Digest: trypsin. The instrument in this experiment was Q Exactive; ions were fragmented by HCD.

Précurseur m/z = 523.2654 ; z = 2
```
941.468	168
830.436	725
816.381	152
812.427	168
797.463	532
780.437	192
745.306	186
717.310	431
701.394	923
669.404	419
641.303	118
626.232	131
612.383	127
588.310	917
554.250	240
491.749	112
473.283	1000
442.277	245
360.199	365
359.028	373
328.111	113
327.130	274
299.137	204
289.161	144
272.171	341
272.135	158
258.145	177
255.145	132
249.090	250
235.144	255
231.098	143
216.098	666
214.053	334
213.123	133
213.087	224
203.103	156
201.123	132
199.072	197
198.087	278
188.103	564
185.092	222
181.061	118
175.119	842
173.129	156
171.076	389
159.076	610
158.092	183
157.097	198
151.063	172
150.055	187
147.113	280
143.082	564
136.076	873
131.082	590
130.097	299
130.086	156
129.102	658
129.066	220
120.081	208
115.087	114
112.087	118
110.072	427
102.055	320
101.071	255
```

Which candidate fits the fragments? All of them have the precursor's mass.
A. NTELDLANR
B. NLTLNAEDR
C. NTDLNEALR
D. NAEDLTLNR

NTELDLANR, candidate A.

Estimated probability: 99%
Explained peaks:
* 175.119 = y1
* 289.161 = y2
* 360.199 = y3
* 473.283 = y4
* 588.310 = y5
* 701.394 = y6
* 830.436 = y7
* 216.098 = b2
* 158.092 = y1-NH3
* 272.135 = y2-NH3
* 812.427 = y7-H2O
* 198.087 = b2-H2O
* 199.072 = b2-NH3
* 327.130 = b3-H2O
* 328.111 = b3-NH3
* 188.103 = a2
* 102.055 = E immonium
* 112.087 = R-NH3 immonium